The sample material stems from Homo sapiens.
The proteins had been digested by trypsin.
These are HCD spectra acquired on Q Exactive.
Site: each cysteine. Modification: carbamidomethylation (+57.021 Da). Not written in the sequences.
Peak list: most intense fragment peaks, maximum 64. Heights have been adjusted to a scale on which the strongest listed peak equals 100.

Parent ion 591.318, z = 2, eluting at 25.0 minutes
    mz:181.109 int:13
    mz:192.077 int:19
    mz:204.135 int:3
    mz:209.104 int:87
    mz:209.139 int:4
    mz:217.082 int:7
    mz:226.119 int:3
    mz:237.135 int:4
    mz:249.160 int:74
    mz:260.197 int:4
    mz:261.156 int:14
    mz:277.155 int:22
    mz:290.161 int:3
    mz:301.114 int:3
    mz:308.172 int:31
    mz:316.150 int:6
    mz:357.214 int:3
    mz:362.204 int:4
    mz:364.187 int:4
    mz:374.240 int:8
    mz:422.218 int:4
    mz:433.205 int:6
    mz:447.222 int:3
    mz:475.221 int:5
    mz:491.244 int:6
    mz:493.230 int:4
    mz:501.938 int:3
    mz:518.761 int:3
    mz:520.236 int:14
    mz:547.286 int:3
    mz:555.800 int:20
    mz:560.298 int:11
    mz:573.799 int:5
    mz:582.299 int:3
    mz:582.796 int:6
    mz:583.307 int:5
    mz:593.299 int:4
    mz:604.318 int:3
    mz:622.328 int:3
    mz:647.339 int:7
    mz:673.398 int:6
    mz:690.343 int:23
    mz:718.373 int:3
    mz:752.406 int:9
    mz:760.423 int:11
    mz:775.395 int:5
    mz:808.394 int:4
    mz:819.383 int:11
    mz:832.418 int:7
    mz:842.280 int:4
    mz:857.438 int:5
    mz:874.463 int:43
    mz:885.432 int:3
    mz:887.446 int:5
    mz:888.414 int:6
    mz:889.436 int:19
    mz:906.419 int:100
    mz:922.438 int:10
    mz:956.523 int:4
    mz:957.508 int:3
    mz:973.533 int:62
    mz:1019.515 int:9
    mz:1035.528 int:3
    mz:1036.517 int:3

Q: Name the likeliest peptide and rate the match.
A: AHVNSLGENLK (confidence 99%)

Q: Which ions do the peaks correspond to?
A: {"a2": 181.11, "b2": 209.10, "int HV-CO": 209.14, "int HV": 237.14, "y2": 260.20, "b3-H2O": 290.16, "int GEN": 301.11, "b3": 308.17, "y3-NH3": 357.21, "y3": 374.24, "b4": 422.22, "b5-H2O": 491.24, "y10-NH3^2": 547.29, "y10^2": 555.80, "y5": 560.30, "b6-H2O": 604.32, "b6": 622.33, "y6": 673.40, "y7": 760.42, "b8": 808.39, "y8-NH3": 857.44, "y8": 874.46, "b9": 922.44, "y9": 973.53, "b10": 1035.53}
Probable second peptide in the scan: YLSEVASGDNK, 2+, precursor 591.79. Ions: y2 261.16, b2 277.16, b3 364.19, y4 433.21, b4 493.23, y5 520.24, y7 690.34, y8 819.38, y9 906.42